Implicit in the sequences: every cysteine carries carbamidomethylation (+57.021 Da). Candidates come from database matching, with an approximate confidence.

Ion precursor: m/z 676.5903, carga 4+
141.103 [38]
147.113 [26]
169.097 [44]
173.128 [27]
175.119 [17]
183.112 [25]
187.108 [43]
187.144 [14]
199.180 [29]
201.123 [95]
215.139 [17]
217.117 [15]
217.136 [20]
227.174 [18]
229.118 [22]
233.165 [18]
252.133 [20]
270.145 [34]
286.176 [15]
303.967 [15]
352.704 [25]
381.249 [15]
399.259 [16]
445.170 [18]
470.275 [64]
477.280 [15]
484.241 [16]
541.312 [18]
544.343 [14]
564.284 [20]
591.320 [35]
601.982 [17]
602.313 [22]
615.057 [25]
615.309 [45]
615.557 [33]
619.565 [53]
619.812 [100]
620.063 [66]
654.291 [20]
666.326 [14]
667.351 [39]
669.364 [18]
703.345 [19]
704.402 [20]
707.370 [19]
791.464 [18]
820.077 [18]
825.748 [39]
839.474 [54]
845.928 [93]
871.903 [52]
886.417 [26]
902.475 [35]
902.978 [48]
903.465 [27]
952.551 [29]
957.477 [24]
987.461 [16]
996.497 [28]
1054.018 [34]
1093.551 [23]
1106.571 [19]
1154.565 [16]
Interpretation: EVPATVDGMLGGYGHISSIDINSSRK 0.90
Monoisotopic mass: 2702.3334 Da; Mass error: -0.5 ppm; Intensity explained: 48%; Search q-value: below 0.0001; Organism: Bos taurus; Measured neutral mass: 2702.332 Da; Order taken from the database: E1-V2, P3-V6, G8-M9, G11-Y13, G14-I16, I19-D20, S23-R25
Explained peaks:
  147.113 y(1)
  201.123 a(2)
  229.118 b(2)
  252.133 int(PAT-H2O)
  270.145 int(PAT)
  352.704 y(6)^2
  477.280 y(4)
  484.241 int(PATVD)
  564.284 y(16)^3
  591.320 y(5)
  601.982 y(17)^3
  602.313 y(17)^3 M+1
  619.565 y(24)^4
  619.812 y(24)^4 M+1
  620.063 y(24)^4 M+2
  704.402 y(6)
  707.370 y(13)^2
  825.748 y(24)^3
  845.928 y(16)^2
  886.417 b(18)^2
  902.475 y(17)^2
  902.978 y(17)^2 M+1
  996.497 y(19)^2
  1054.018 y(20)^2
  1106.571 y(10)

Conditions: Biological source: Bos taurus. Sample details: material: testes parenchyma. Digestion was done with trypsin. How were the spectra acquired? On Q Exactive, using HCD.